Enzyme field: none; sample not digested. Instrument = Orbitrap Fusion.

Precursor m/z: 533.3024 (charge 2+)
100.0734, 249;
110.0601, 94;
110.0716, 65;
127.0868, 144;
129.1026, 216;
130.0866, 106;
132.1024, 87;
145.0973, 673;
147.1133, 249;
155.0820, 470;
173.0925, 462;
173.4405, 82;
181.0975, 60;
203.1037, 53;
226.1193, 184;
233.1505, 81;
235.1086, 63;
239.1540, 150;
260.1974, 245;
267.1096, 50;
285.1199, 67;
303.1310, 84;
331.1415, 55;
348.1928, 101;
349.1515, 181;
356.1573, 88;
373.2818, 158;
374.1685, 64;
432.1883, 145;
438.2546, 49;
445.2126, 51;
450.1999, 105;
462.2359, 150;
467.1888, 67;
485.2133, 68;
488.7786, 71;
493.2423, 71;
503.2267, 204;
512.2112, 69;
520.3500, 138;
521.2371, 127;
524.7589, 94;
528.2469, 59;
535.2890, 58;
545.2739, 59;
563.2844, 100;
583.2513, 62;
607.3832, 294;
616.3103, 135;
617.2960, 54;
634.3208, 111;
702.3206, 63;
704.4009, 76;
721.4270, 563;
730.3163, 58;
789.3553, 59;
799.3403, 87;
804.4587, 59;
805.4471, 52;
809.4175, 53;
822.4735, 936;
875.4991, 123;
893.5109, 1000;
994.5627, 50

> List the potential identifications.
ATATNSFIIK
Confidence: confident, 99%

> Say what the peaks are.
y1-H2O = 129.1026; y1-NH3 = 130.0866; a2 = 145.0973; y1 = 147.1133; b2-H2O = 155.0820; b2 = 173.0925; b3-H2O = 226.1193; internal SF = 235.1086; y2 = 260.1974; internal TNS-H2O = 285.1199; internal TNS = 303.1310; internal NSF-H2O = 331.1415; internal SFI = 348.1928; internal NSF = 349.1515; y3 = 373.2818; internal ATNS = 374.1685; y8-H2O^2 = 438.2546; internal TNSF = 450.1999; internal NSFI = 462.2359; y9-H2O^2 = 488.7786; y4 = 520.3500; b6-H2O = 528.2469; y5 = 607.3832; y6-NH3 = 704.4009; y6 = 721.4270; y7-H2O = 804.4587; y7-NH3 = 805.4471; y7 = 822.4735; y8-H2O = 875.4991; y8 = 893.5109; y9 = 994.5627

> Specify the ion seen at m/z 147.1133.
You are looking at y1 at m/z 147.1133, which corresponds to the last residue (K), charge 1+.

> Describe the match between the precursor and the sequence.
The computed m/z is 533.3006; the error is therefore +3.4 ppm.

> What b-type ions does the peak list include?
b2.

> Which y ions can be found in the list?
y1, y2, y3, y4, y5, y6, y7, y8 and y9.